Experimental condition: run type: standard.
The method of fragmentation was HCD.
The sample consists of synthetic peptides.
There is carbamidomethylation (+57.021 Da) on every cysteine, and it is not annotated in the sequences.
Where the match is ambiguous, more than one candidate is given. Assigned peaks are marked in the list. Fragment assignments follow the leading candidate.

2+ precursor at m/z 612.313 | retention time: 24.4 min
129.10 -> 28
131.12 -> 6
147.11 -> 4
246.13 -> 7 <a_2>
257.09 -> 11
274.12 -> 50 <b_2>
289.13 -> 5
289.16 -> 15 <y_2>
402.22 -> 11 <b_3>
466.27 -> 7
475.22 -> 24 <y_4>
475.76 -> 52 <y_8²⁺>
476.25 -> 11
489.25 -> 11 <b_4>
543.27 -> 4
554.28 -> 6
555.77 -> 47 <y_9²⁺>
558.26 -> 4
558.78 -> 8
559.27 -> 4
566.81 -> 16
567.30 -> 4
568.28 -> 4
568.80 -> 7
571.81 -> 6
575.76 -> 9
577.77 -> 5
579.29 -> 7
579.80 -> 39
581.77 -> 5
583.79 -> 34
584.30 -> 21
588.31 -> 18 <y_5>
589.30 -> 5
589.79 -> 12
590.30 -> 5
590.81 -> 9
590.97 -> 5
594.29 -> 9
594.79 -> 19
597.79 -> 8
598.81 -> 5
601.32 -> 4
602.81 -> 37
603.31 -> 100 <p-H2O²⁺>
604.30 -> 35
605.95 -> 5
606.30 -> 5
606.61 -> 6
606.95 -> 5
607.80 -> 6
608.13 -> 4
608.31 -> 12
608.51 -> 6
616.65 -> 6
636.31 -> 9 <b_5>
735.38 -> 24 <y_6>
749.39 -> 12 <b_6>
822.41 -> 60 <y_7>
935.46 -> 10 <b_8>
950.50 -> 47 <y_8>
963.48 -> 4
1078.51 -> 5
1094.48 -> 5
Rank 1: LCKSFLGENR
Estimated probability: 0.99
Modifications: only the fixed ones; Elemental formula: C52H86N16O16S; Explained intensity: 51%; Measured neutral mass: 1222.611 Da